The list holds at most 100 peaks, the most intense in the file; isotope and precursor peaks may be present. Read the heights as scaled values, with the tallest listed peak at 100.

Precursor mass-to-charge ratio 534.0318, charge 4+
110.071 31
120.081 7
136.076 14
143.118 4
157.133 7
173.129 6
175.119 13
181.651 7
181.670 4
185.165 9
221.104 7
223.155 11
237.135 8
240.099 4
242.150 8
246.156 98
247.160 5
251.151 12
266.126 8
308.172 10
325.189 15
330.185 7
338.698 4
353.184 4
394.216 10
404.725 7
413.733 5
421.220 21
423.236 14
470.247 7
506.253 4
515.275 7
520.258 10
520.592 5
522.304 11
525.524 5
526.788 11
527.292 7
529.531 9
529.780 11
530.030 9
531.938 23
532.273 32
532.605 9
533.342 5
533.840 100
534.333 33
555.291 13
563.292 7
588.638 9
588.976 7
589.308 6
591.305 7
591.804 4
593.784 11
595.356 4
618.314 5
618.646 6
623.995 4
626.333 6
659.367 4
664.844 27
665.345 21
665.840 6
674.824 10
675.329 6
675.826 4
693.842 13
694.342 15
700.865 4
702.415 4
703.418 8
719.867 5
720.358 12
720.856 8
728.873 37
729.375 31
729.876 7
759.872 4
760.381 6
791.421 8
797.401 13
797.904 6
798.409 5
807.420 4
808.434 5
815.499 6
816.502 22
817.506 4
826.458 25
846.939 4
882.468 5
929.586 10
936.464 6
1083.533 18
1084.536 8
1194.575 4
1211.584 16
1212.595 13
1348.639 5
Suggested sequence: QGAIAVHQFEIMPRPPDAR (prob. 99%)
Mods: none
Mass error: +1.5 ppm
Explained intensity: 52%
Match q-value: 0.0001
Taxon: Mycobacterium tuberculosis
Precursor neutral mass: 2132.098 Da
Residues whose order the peaks leave open: Q1-A3, P13-R14, P15-D17
Identified fragments:
m/z 175.119: y1
m/z 246.156: y2
m/z 555.291: y5
m/z 808.434: y7
m/z 404.725: y7++
m/z 470.247: y8++
m/z 526.788: y9++
m/z 591.305: y10++
m/z 664.844: y11++
m/z 728.873: y12++
m/z 797.401: y13++
m/z 531.938: y13+++
m/z 846.939: y14++
m/z 588.638: y15+++
m/z 626.333: y16+++
m/z 791.421: y7-NH3
m/z 719.867: y12-H2O++
m/z 720.358: y12-NH3++
m/z 240.099: b3-NH3
m/z 353.184: b4-NH3
m/z 423.236: b5-H2O
m/z 522.304: b6-H2O
m/z 659.367: b7-H2O
m/z 330.185: b7-H2O++
m/z 394.216: b8-H2O++
m/z 532.273: b10-H2O++
m/z 529.531: prec-H2O++++
m/z 529.780: prec-NH3++++
m/z 237.135: int VH
m/z 242.150: int GAI
m/z 266.126: int HQ
m/z 308.172: int AVH
m/z 563.292: int PRPPD
m/z 110.071: H immonium
m/z 120.081: F immonium
m/z 247.160: y2 isotope
m/z 527.292: y9++ isotope
m/z 530.030: prec-NH3++++ isotope
m/z 588.976: y15+++ isotope
m/z 589.308: y15+++ 2nd isotope
m/z 591.804: y10++ isotope
m/z 665.345: y11++ isotope
m/z 720.856: y12-NH3++ isotope
m/z 729.375: y12++ isotope
m/z 729.876: y12++ 2nd isotope
m/z 797.904: y13++ isotope
m/z 798.409: y13++ 2nd isotope

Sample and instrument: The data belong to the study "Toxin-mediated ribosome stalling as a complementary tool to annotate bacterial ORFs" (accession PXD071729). The sample was sourced from Mycobacterium tuberculosis H37Rv. Digestion protease: trypsin. The data come from Orbitrap Eclipse.